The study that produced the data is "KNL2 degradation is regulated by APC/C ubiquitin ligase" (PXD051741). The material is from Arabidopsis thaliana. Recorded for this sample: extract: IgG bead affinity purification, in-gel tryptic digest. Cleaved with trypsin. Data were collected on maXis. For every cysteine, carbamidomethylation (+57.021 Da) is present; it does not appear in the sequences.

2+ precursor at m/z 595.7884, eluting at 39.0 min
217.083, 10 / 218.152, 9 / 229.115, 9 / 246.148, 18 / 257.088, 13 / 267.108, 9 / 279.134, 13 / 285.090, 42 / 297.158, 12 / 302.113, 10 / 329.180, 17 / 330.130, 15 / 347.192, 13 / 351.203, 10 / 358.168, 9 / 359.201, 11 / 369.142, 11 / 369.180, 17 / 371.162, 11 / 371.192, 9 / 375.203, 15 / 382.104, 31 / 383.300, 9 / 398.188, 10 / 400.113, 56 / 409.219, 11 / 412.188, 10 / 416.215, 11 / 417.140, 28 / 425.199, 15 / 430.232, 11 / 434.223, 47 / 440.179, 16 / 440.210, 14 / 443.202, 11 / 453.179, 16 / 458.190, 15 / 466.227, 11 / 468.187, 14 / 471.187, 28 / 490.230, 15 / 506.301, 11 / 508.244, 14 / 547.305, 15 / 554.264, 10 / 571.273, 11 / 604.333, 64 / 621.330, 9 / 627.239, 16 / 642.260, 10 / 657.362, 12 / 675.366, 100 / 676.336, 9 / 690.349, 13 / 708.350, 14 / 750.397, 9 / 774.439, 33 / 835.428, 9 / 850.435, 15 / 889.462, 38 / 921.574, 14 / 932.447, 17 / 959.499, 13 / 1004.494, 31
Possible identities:
1. WDDVAGLSEAK	99%
Chemical formula: C52H79N13O19
Calculated mass: 1189.5615 Da
Precursor mass error: +0.6 ppm
Share of listed intensity explained: 39%
Bonds covered: 9 of 10
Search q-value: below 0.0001
From protein: Katanin p60 ATPase-containing subunit A1 (AAA1, Q9SEX2)
Position in protein: 238-248
Observed mass: 1189.562 Da
Assigned peaks:
217.083, 10 [?] / 218.152, 9 [y2] / 229.115, 9 [?] / 246.148, 18 [?] / 257.088, 13 [?] / 267.108, 9 [?] / 279.134, 13 [?] / 285.090, 42 [?] / 297.158, 12 [?] / 302.113, 10 [b2] / 329.180, 17 [y3-18] / 330.130, 15 [DDV internal] / 347.192, 13 [y3] / 351.203, 10 [?] / 358.168, 9 [?] / 359.201, 11 [?] / 369.142, 11 [?] / 369.180, 17 [?] / 371.162, 11 [?] / 371.192, 9 [?] / 375.203, 15 [?] / 382.104, 31 [?] / 383.300, 9 [?] / 398.188, 10 [?] / 400.113, 56 [?] / 409.219, 11 [?] / 412.188, 10 [?] / 416.215, 11 [y4-18] / 417.140, 28 [b3] / 425.199, 15 [?] / 430.232, 11 [?] / 434.223, 47 [y4] / 440.179, 16 [?] / 440.210, 14 [?] / 443.202, 11 [?] / 453.179, 16 [?] / 458.190, 15 [?] / 466.227, 11 [?] / 468.187, 14 [?] / 471.187, 28 [?] / 490.230, 15 [?] / 506.301, 11 [?] / 508.244, 14 [?] / 547.305, 15 [y5] / 554.264, 10 [?] / 571.273, 11 [?] / 604.333, 64 [y6] / 621.330, 9 [?] / 627.239, 16 [?] / 642.260, 10 [?] / 657.362, 12 [y7-18] / 675.366, 100 [y7] / 676.336, 9 [?] / 690.349, 13 [?] / 708.350, 14 [?] / 750.397, 9 [?] / 774.439, 33 [y8] / 835.428, 9 [?] / 850.435, 15 [?] / 889.462, 38 [y9] / 921.574, 14 [?] / 932.447, 17 [?] / 959.499, 13 [?] / 1004.494, 31 [y10]